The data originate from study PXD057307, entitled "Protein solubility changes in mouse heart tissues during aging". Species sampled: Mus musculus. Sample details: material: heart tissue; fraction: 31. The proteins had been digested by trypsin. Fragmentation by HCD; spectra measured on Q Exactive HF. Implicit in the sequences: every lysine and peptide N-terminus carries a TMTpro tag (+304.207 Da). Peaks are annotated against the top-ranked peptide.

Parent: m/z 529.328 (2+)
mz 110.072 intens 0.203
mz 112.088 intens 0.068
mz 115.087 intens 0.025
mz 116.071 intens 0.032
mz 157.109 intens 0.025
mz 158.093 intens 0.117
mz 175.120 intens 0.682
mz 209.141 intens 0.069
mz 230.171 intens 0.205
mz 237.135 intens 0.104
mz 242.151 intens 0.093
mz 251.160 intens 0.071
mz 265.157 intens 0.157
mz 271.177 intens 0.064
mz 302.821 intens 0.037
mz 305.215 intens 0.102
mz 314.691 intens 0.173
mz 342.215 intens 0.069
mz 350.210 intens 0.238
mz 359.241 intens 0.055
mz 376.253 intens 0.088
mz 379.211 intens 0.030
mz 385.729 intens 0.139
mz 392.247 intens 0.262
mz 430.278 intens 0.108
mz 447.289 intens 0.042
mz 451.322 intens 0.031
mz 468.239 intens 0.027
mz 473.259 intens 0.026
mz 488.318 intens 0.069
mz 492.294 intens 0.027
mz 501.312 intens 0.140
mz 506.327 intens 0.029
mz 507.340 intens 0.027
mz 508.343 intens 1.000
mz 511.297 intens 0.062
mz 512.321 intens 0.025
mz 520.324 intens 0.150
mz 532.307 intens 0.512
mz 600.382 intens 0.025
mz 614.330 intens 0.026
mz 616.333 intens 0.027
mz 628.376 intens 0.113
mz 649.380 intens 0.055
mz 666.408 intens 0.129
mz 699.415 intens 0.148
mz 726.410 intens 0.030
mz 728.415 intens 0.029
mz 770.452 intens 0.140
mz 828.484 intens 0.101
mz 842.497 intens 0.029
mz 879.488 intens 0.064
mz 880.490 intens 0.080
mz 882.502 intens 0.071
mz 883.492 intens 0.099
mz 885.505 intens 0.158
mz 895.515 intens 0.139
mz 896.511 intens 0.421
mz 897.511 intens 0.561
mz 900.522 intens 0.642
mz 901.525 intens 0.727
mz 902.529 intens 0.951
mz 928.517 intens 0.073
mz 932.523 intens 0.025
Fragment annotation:
175.12 → y1 +R
359.24 → y3 +AL
430.28 → y4 +A
666.41 → y6 +HV
392.25 → b1 +S
628.38 → b3 +HV
699.42 → b4 +A
350.21 → b4^2
770.45 → b5 +A
385.73 → b5^2
157.11 → y1-18
158.09 → y1-17
271.18 → y2-17
342.22 → y3-17
512.32 → y5-17
649.38 → y6-17
511.30 → b2-18
501.31 → a2
600.38 → a3
520.32 → parent-18^2
242.15 → internal-VAA
379.21 → internal-HVAA
110.07 → imm H
112.09 → imm R-17
305.22 → whole tag
Putative peptide: SHVAALR (prob. 95%)
Mods: only the fixed ones; Formula: C40[13C]7H81N13[15N]2O12; Theoretical neutral mass: 1056.6365 Da; Explained intensity: 32%; Bonds covered: 5 of 6; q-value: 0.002; Protein: Serine/threonine-protein kinase TNNI3K (Tnni3k, Q5GIG6)